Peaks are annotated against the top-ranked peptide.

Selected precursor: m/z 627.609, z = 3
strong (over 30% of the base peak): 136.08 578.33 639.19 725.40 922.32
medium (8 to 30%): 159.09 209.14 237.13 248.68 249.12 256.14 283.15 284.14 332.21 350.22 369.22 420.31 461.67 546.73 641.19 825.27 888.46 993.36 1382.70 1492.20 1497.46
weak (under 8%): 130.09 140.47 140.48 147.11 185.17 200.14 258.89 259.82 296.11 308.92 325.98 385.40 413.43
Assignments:
- y1, 147.11
- y2, 296.11
- y5, 639.19
- y6, 825.27
- y7, 922.32
- y7++, 461.67
- y8, 993.36
- b2, 237.13
- b3, 350.22
- b5, 578.33
- b6, 725.40
- b7, 888.46
- y1-NH3, 130.09
- b3-H2O, 332.21
- a2, 209.14
- int PW-CO, 256.14
- int PW, 284.14
- immonium Y, 136.08
- immonium W, 159.09
Interpretation: HVLVEFYAPWC[Methylthio]GHC[Methylthio]K
How sure: 99%
Modified residues: methylthio (MMTS) blocking on C11 and methylthio (MMTS) blocking on C14 | Formula: C86H121N21O19S4 | Calculated monoisotopic mass: 1879.8030 Da | Matched intensity: 75% | Backbone bonds with an ion: 10 of 14 | Protein: protein disulfide-isomerase (LOC103513225, A0A3Q0J1G5)

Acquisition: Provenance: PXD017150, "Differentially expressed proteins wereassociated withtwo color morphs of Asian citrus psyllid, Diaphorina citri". Source species: Diaphorina citri. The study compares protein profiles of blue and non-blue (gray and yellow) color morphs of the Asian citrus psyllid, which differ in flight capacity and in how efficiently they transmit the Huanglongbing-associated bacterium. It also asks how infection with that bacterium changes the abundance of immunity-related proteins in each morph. Whole psyllids cryoground, TCA/acetone precipitation, urea/TEAB resuspension, DTT reduction, MMTS alkylation, trypsin digestion, MCX SPE cleanup; LC-MS/MS on a Q Exactive. Enzymatic digestion was performed using trypsin. Spectrometer: Q Exactive.